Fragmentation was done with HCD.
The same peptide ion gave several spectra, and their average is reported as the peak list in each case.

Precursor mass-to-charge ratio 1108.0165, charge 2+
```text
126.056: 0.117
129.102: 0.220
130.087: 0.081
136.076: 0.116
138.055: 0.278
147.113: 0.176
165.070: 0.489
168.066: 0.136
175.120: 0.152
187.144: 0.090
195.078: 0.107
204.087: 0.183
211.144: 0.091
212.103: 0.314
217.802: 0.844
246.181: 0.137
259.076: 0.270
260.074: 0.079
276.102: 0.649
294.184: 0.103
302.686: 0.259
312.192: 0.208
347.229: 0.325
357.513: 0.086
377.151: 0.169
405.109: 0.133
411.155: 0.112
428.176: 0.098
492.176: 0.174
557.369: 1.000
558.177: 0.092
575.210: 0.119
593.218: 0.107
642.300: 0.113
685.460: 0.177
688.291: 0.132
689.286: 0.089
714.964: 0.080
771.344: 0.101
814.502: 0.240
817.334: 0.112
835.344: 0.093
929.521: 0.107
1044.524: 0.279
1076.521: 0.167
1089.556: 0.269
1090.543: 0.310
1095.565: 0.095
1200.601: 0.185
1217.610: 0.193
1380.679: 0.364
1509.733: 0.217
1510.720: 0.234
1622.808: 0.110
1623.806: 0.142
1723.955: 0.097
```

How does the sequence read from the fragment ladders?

In neutral form, the 2+ precursor at m/z 1108.0165 has a mass of 2214.018 Da.

y series, C-terminal residue first, counted from water plus a proton (19.018):
y1 147.113: +128.095 = K
y2 246.181: +99.068 = V
y3 347.229: +101.048 = T
y5 557.369: +210.140 = tentatively L/I + P, order unknown
y6 685.460: +128.091 = K
y7 814.502: +129.042 = E
y8 929.521: +115.019 = D
y? 1089.556: +160.035 = tentatively C + G, order unknown
y? 1217.610: +128.054 = Q
y? 1380.679: +163.069 = Y
y? 1509.733: +129.054 = E
y? 1622.808: +113.075 = L/I
Spacing between the final y ion and MH+: 592.22 = an unread stretch

b series, read from the N-terminus, starting from a proton (1.007):
b2 276.102: +275.095 = tentatively M(+15.99) + Q, order unknown
b3 377.151: +101.049 = T
b4 492.176: +115.025 = D
b5 593.218: +101.042 = T
b7 835.344: +242.126 = tentatively E + L/I, or K + N, order unknown

These steps get as far as [275.095]TDTLEYQ[160.035]DEK[210.140]TVK, leaving the gaps open. Each L may be isoleucine.

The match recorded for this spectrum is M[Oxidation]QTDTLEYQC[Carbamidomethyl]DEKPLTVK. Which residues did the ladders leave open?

The gap of 275.095 is M[Oxidation]Q, calculated 275.094.
The gap of 160.035 is C[Carbamidomethyl], calculated 160.031.
The gap of 210.140 is PL, calculated 210.137.
Calculated mass 2214.018 Da; observed 2214.018 Da.

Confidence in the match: confident, 99%
Peak identities: 557.369 [y5], 276.102 [b2], 1380.679 [y11], 347.229 [y3], 212.103 [b2-CH4SO], 1090.543 [y9 iso1], 259.076 [b2-NH3], 1089.556 [y9], 814.502 [y7], 1510.720 [y12 iso1], 129.102 [y1-H2O], 1509.733 [y12], 312.192 [internal PLT], 1217.610 [y10], 1200.601 [y10-NH3], 685.460 [y6], 147.113 [y1], 492.176 [b4], 377.151 [b3], 1623.806 [y13 iso1], 246.181 [y2], 405.109 [internal C[Carbamidomethyl]DE], 688.291 [b6-H2O], 575.210 [b5-H2O], 136.076 [Imm-Y], 642.300 [b6-CH4SO], 817.334 [b7-H2O], 1622.808 [y13], 593.218 [b5], 929.521 [y8], 294.184 [internal PLT-H2O], 771.344 [b7-CH4SO], 428.176 [b4-CH4SO], 835.344 [b7], 211.144 [internal PL], 689.286 [b6-NH3], 130.087 [y1-NH3], 260.074 [b2-NH3 iso1]